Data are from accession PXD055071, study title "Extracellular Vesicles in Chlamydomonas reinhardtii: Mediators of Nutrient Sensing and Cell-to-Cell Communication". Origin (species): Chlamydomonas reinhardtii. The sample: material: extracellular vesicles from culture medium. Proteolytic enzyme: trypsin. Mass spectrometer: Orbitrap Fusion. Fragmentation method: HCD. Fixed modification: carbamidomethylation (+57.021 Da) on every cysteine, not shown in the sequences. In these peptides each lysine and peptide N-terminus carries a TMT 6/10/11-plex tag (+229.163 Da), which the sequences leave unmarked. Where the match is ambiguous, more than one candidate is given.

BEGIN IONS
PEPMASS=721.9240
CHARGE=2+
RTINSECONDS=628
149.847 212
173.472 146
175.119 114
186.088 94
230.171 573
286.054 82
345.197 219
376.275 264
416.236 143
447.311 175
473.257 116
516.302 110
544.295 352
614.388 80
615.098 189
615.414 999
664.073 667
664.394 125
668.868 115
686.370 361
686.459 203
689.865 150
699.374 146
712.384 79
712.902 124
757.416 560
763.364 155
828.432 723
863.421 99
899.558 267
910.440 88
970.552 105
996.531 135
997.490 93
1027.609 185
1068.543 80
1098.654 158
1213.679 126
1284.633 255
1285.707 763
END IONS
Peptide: DAGAAAAAPAAK
Probability: 0.99
Modifications: only the fixed ones | Calculated monoisotopic mass: 1441.8295 Da | Error: +2.8 ppm | Backbone bonds with an ion: 9 of 11 | Protein: tRNA-binding domain-containing protein (CHLRE_03g145967v5, A0A2K3DVD7) | Precursor neutral mass: 1441.833 Da | Residues the ladder does not order: P9-A10
Identified fragments:
y1 +K: 376.275
y2 +A: 447.311
y4 +PA: 615.414
y8: 899.558
y10 +GA: 1027.609
y11 +A: 1098.654
b1 +D: 345.197
b2 +A: 416.236
b3 +G: 473.257
b4 +A: 544.295
b6 +AA: 686.370
b7 +A: 757.416
b8 +A: 828.432
b10 +PA: 996.531
a4: 516.302
tag ion: 230.171